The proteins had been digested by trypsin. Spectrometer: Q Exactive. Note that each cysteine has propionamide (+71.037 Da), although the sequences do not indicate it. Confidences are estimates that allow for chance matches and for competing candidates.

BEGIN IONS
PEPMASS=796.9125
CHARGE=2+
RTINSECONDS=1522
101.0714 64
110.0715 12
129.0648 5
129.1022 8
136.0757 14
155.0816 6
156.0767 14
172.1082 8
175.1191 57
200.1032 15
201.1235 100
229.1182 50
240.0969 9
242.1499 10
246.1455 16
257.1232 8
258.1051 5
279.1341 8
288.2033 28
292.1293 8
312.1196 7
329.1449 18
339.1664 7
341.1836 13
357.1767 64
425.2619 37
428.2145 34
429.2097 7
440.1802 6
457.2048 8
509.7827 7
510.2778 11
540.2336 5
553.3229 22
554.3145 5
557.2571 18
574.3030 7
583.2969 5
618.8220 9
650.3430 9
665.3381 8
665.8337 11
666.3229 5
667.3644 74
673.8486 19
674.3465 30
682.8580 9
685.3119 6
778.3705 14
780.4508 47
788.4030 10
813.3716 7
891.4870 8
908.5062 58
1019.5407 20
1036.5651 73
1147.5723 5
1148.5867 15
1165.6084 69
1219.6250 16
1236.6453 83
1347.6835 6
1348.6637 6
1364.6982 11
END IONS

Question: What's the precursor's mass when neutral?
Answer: Taking the proton mass 1.00728 off the m/z and then multiplying by 2 gives 1591.810 Da.

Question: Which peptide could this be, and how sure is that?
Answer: DLQAEQQINQHIR
Probability correct: 99%

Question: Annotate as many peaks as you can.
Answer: 201.1235: a2, 1236.6453: y10, 667.3644: y5, 1036.5651: y8, 1165.6084: y9, 101.0714: imm Q, 357.1767: b3, 908.5062: y7, 175.1191: y1, 229.1182: b2, 780.4508: y6, 425.2619: y3, 428.2145: b4, 674.3465: y11-NH3 2+, 288.2033: y2, 553.3229: y4, 1019.5407: y8-NH3, 673.8486: y11-H2O 2+, 329.1449: int. QAE, 557.2571: b5, 1219.6250: y10-NH3, 1148.5867: y9-NH3, 200.1032: int. QA, 110.0715: imm H, 1364.6982: y11, 510.2778: y8-NH3 2+, 242.1499: int. LQ, 788.4030: p-NH3 2+, 682.8580: y11 2+, 618.8220: y10 2+, 650.3430: y5-NH3, 891.4870: y7-NH3, 172.1082: int. QA-CO, 257.1232: int. QQ, 457.2048: int. QAEQ, 339.1664: b3-H2O, 813.3716: b7, 574.3030: y9-H2O 2+, 1347.6835: y11-NH3, 685.3119: b6, 540.2336: b5-NH3